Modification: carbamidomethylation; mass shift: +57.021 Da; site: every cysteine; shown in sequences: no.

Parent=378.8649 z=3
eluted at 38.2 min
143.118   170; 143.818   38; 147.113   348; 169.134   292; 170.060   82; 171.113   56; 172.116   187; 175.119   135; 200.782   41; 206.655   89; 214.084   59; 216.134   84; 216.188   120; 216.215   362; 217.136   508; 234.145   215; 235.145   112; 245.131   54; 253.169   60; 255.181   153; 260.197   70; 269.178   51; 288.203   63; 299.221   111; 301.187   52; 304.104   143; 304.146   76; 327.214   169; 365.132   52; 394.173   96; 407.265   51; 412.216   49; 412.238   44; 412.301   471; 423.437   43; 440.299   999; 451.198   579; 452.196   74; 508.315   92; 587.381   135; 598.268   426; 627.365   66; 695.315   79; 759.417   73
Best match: MLMNHTFIK 99%
Formula: C51H83N13O12S2
Monoisotopic mass: 1133.5726 Da
Error: +0.3 ppm
Cleavages seen: 6 of 8
Organism: Bos taurus
Residues the ladder does not order: M1-L2, N4-H5
Annotation:
143.118   170 none; 143.818   38 none; 147.113   348 y(1); 169.134   292 none; 170.060   82 none; 171.113   56 none; 172.116   187 none; 175.119   135 none; 200.782   41 none; 206.655   89 none; 214.084   59 none; 216.134   84 none; 216.188   120 none; 216.215   362 none; 217.136   508 a(2); 234.145   215 none; 235.145   112 none; 245.131   54 b(2); 253.169   60 none; 255.181   153 none; 260.197   70 y(2); 269.178   51 none; 288.203   63 none; 299.221   111 none; 301.187   52 none; 304.104   143 none; 304.146   76 none; 327.214   169 none; 365.132   52 none; 394.173   96 none; 407.265   51 y(3); 412.216   49 none; 412.238   44 none; 412.301   471 none; 423.437   43 none; 440.299   999 none; 451.198   579 none; 452.196   74 none; 508.315   92 y(4); 587.381   135 none; 598.268   426 none; 627.365   66 y(5)-H2O; 695.315   79 none; 759.417   73 y(6)

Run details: organism=Bos taurus. The sample: material: anterior pituitary; time: 21 weeks of age. Proteins were digested with trypsin. Fragment spectra were generated by HCD and measured on Q Exactive HF.